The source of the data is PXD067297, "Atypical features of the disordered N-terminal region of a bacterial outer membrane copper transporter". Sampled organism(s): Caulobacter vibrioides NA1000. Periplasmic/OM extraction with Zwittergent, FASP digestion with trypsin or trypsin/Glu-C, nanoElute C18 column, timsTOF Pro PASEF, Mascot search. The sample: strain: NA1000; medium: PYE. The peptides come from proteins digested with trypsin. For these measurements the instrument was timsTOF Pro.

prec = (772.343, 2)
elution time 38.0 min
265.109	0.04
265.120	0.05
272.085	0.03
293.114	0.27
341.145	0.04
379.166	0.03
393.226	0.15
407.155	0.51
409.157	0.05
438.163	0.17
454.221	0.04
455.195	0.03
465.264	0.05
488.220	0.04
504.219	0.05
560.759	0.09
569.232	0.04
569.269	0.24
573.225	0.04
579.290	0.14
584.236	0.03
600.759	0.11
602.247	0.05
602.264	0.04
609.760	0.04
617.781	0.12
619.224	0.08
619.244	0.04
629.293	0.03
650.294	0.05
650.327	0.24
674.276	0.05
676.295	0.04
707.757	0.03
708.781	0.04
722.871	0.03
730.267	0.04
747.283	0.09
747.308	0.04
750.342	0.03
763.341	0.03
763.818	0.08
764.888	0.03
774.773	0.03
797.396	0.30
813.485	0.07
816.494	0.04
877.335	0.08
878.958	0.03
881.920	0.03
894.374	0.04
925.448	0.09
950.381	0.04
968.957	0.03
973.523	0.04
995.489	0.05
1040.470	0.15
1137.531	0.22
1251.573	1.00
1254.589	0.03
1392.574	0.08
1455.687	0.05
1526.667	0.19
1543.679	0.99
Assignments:
265.120	a2
293.114	b2
341.145	int ENP
379.166	a3
393.226	y3
407.155	b3
454.221	y8-H2O²⁺
560.759	y10-NH3²⁺
569.269	y10²⁺
579.290	y5
617.781	y11-NH3²⁺
619.244	b5
650.327	y6
674.276	int PDQFAD
730.267	b6-NH3
747.283	b6
763.341	precursor-H2O²⁺
797.396	y7
877.335	b7-NH3
894.374	b7
925.448	y8
1040.470	y9
1137.531	y10
1251.573	y11
1543.679	precursor
Sequence: YENPDQFADAFAR
Confidence: 99%
Mods: none; Intensity explained: 72%; Bond coverage: 8 of 12; Taxon: Caulobacter vibrioides; Order taken from the database: Y1-E2, D9-A10, F11-R13